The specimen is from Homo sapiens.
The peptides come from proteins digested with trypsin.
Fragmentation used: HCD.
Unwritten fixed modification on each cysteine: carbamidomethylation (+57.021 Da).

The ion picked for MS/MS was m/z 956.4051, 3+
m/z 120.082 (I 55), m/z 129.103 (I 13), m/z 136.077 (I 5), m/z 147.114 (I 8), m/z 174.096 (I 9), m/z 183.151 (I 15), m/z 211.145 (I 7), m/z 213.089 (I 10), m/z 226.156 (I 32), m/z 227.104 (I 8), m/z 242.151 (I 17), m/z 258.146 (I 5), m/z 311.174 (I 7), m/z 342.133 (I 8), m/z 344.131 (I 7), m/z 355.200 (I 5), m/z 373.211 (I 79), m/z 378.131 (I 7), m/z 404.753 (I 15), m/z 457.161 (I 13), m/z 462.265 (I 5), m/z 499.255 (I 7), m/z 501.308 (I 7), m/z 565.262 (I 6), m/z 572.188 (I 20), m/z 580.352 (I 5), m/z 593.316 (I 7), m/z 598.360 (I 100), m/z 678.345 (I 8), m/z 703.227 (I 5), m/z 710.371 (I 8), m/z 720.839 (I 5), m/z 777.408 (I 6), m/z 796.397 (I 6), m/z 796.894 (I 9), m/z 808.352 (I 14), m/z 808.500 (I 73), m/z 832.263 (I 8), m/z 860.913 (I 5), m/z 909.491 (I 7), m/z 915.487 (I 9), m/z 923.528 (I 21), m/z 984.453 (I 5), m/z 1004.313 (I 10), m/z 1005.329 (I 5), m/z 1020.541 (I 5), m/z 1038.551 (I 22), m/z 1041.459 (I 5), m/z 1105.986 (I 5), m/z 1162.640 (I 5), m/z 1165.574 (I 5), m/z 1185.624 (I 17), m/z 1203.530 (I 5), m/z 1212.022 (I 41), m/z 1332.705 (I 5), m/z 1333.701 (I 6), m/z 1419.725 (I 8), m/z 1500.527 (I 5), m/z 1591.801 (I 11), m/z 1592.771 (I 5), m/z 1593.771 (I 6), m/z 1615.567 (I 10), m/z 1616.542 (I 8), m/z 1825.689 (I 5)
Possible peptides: {"[Carbamyl]-AGLCPDEDDMEGDSFFDDPIPKPEK": "90%"}
PTMs: carbamylation on the N-terminus
Molecular formula: C122H179N29O47S2
Calculated mass: 2866.1950 Da
Share of listed intensity explained: 79%
Cleavages seen: 15 of 24
Organism: Homo sapiens
Observed mass: 2866.193 Da
Peak assignments:
598.360: y5+
373.211: y3+
808.500: y7+
120.082: Imm-F
1212.022: y21++
226.156: internal-PK
1038.551: y9+
923.528: y8+
572.188: internal-PDEDD
1185.624: y10+
242.151: y4-H2O++
183.151: internal-PI-CO
404.753: y7++
129.103: y1-H2O+
457.161: internal-PDED
213.089: internal-PD
796.894: y14++ isotope
147.114: y1+
1419.725: y12+
710.371: y12++
342.133: internal-PDE
227.104: internal-PE
211.145: internal-PI
593.316: y10++
378.131: internal-FDD
501.308: y4+
1333.701: y11+ isotope
796.397: y14++
860.913: y15++
355.200: y3-H2O+
1020.541: y9-H2O+
462.265: y8++
258.146: y2-H2O+
1041.459: y18++
1332.705: y11+
580.352: y5-H2O+
703.227: internal-PDEDDM
1105.986: y19++